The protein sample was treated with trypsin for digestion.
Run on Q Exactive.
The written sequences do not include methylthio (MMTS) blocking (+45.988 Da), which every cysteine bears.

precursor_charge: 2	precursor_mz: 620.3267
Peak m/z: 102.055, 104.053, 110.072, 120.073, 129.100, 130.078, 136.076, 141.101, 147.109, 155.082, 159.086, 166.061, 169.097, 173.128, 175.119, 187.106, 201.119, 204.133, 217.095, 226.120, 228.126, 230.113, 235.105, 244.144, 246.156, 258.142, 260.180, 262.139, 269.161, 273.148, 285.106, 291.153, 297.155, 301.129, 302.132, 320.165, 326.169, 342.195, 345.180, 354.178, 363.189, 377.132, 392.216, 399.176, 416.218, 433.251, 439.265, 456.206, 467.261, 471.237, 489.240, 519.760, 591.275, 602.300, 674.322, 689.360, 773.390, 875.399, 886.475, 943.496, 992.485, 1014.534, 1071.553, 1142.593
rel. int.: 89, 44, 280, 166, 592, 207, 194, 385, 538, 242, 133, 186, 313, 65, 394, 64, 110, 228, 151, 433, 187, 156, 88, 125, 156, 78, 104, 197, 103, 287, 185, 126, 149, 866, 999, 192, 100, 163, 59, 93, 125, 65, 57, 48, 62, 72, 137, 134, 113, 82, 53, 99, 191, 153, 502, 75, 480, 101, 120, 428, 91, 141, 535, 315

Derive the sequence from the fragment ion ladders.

Precursor record: m/z 620.3267 | charge 2+ | neutral mass 1238.639 Da.

Stepping through the y ions from the C-terminus, beginning from water plus a proton (19.018):
y1 175.119: +156.101 = R
y2 246.156: +71.037 = A
y4 489.240: +243.084 = possibly D + Q, or E + N, or G + W (order not shown)
y6 674.322: +185.082 = possibly A + N, or G + Q (order not shown)
y7 773.390: +99.068 = V
y8 886.475: +113.085 = L/I
y9 943.496: +57.021 = G
y10 1014.534: +71.038 = A
y11 1071.553: +57.019 = G
y12 1142.593: +71.040 = A
Last y ion to MH+: 97.05 = P

The b ladder begins at 1.007 (a proton) and is read from the N-terminus:
b2 169.097: +168.090 = possibly A + P (order not shown)
b3 226.120: +57.023 = G
b4 297.155: +71.035 = A
b5 354.178: +57.023 = G
b6 467.261: +113.083 = L/I

Putting the steps together: PAGAGLV[185.082][243.084]AR. This is not a full sequence. I and L are not distinguished.

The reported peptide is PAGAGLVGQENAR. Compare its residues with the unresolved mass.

- GQ: calculated 185.080, observed 185.082
- EN: calculated 243.086, observed 243.084
Total: 1238.637 Da calculated, 1238.639 Da from the precursor.

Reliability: near certain
Peak annotations:
ion	m/z
Imm-E	102.055
a2	141.101
b2	169.097
y1	175.119
b3	226.120
y2	246.156
a4	269.161
b4	297.155
b5	354.178
a6	439.265
b6	467.261
y4	489.240
y6	674.322
y7	773.390
y8	886.475
y9	943.496
y10	1014.534
y11	1071.553
y12	1142.593